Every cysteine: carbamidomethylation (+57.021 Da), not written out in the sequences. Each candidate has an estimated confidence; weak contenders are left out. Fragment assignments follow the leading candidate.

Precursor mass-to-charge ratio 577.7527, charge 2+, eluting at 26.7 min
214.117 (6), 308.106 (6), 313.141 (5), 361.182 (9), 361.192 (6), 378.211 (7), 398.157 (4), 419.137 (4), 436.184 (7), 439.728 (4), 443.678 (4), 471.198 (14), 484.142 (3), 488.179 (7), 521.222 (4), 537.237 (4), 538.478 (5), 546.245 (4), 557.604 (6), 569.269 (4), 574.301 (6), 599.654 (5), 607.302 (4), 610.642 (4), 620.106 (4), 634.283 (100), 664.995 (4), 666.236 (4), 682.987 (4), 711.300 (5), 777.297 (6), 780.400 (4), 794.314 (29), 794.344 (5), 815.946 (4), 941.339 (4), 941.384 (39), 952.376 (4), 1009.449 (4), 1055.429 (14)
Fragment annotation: 214.117 b2+, 308.106 FC internal, 361.182 b3+, 436.184 y3+, 471.198 y7++, 488.179 PTCE internal, 521.222 b4+, 537.237 y4+, 634.283 y5+, 777.297 y6-NH3+, 794.314 y6+, 941.384 y7+, 1055.429 y8+
Best hit: VNFCPTCEK
Confidence in the match: 0.99
Other possibilities: none
Formula: C48H75N13O16S2 | Theoretical neutral mass: 1153.4896 Da | Error: +1.1 ppm | Explained intensity: 68% | Backbone bonds with an ion: 6 of 8 | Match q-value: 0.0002 | From protein: Transcription factor S (NEF87_001564, A0ABY6HP41) | Neutral mass: 1153.491 Da | Residues whose order the peaks leave open: C7-K9

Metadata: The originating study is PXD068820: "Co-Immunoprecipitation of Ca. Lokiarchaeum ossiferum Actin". The sample was prepared from Candidatus Lokiarchaeum ossiferum. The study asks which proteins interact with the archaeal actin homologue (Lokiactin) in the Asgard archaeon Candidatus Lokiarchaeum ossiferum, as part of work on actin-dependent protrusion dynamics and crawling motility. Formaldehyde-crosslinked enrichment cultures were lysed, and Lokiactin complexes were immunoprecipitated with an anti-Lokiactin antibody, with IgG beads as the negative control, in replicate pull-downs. Sample details: material: formaldehyde-crosslinked cell lysate; treatment: IgG beads (control); extract: immunoprecipitation, on-bead digest. The peptides result from digestion with trypsin. For these measurements the instrument was timsTOF HT.